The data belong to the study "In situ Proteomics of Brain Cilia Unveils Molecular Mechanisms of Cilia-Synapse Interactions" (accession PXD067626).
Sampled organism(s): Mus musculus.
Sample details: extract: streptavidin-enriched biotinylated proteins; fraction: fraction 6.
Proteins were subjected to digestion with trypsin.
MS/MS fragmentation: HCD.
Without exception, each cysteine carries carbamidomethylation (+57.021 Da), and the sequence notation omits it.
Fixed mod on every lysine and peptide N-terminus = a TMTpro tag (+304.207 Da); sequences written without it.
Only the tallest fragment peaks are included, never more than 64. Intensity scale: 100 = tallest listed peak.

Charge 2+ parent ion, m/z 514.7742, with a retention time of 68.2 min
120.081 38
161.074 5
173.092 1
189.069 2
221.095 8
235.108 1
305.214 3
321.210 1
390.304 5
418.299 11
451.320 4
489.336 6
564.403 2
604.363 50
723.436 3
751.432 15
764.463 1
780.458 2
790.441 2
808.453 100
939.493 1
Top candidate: IADFGMA
Probability correct: 99%
Elemental formula: C40[13C]7H74N8[15N]2O13S | Calculated mass: 1027.5333 Da | Intensity explained: 96% | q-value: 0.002 | Observed mass: 1027.534 Da | Stretches of unproven order: none
Matched peaks: immonium F 120.081 | internal-GM-CO 161.074 | internal-GM 189.069 | y2 221.095 | intact tag 305.214 | a1 390.304 | b1 418.299 | b2 489.336 | b3 604.363 | a4 723.436 | b4 751.432 | a5 780.458 | b5-H2O 790.441 | b5 808.453 | b6 939.493